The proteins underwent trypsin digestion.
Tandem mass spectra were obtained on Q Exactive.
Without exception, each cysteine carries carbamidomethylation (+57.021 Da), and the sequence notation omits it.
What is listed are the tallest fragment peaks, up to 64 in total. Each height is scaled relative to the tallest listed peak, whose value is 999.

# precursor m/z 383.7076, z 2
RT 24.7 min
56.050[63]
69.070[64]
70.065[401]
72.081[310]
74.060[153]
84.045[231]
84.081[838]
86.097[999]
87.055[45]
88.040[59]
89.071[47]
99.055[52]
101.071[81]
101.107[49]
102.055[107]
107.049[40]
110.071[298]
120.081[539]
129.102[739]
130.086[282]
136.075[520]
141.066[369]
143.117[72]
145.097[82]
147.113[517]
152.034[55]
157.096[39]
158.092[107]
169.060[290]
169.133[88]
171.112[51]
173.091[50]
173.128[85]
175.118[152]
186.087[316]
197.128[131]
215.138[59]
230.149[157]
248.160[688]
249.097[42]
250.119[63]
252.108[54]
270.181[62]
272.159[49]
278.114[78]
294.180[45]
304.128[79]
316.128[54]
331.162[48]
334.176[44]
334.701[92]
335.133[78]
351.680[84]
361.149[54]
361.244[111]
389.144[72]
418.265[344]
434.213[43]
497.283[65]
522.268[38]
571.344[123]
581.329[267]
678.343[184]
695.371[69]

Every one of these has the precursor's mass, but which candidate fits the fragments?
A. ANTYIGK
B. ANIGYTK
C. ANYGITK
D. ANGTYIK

(C)
Matching b and y ions: 4 for A, 5 for B, 7 for C and 4 for D.

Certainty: 99%
Peak labels: imm(L/I) (86.097); imm(K-NH3) (84.081); y1-H2O (129.102); y2 (248.160); imm(Y) (136.075); y1 (147.113); y4 (418.265); b2 (186.087); b2-NH3 (169.060); y1-NH3 (130.086); y5 (581.329); y6-NH3 (678.343); y2-H2O (230.149); imm(T) (74.060); int. IT-H2O (197.128); y3 (361.244); a2 (158.092); int. NYG (335.133); int. NY (278.114); b4-NH3 (389.144); int. GI-CO (143.117); y6 (695.371); int. NY-CO (250.119); int. IT (215.138); int. GI (171.112); int. GIT (272.159); imm(K) (101.107); imm(N) (87.055); int. YGI (334.176)